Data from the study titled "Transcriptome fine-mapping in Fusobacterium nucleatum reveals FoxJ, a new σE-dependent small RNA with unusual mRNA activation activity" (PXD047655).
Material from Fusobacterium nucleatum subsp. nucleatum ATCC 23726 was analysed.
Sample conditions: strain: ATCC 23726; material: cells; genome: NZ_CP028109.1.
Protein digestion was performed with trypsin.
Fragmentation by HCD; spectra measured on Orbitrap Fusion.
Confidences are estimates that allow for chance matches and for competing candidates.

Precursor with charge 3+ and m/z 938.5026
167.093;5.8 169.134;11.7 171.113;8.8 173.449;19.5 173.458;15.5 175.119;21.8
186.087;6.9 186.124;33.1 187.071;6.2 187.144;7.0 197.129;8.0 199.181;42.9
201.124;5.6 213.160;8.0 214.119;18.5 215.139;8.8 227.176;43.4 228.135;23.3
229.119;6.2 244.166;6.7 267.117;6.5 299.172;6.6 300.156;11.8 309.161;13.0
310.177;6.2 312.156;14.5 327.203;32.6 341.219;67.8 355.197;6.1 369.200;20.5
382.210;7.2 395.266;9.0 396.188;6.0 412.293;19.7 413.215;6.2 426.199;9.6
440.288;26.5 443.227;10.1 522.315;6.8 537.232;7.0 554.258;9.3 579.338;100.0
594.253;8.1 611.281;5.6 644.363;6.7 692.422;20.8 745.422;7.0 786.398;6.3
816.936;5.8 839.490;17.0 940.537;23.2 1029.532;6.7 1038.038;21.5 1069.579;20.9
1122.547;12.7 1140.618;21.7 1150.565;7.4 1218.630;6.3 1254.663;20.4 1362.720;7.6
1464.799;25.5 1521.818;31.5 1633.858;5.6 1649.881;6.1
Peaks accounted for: 175.119 [y1 +R] | 369.200 [y2 +H(cam)] | 579.338 [y4 +PI] | 692.422 [y5 +L] | 839.490 [y6 +F] | 940.537 [y7 +T] | 1069.579 [y8 +E] | 1140.618 [y9 +A] | 1254.663 [y10 +N] | 1464.799 [y12 +PL] | 1521.818 [y13 +G] | 1649.881 [y14 +Q] | 1038.038 [y18 2+] | 227.176 [b2 +IL] | 341.219 [b3 +N] | 440.288 [b4 +V] | 816.936 [y14-NH3 2+] | 1029.532 [y18-NH3 2+] | 199.181 [a2] | 412.293 [a4] | 169.134 [int(PV-CO)] | 171.113 [int(LG)] | 186.087 [int(QG)] | 186.124 [int(NV-CO)] | 187.071 [int(GE)] | 197.129 [int(PV)] | 213.160 [int(VL)] | 214.119 [int(NV)] | 228.135 [int(LN)] | 299.172 [int(LNA)] | 300.156 [int(LGE)] | 312.156 [int(PVD)] | 327.203 [int(LNV)] | 382.210 [int(GPLN)] | 426.199 [int(PVDN)] | 554.258 [int(PVDNQ)] | 611.281 [int(PVDNQG)]
Peptide call: ILNVLGEPVDNQGPLNAETFLPIH(cam)R (toss-up); alternatively ILNVLGEPVDNQGPINAETFLPIH(cam)R (toss-up)
The sequence fits with Ile and with Leu.
Observed mass: 2812.486 Da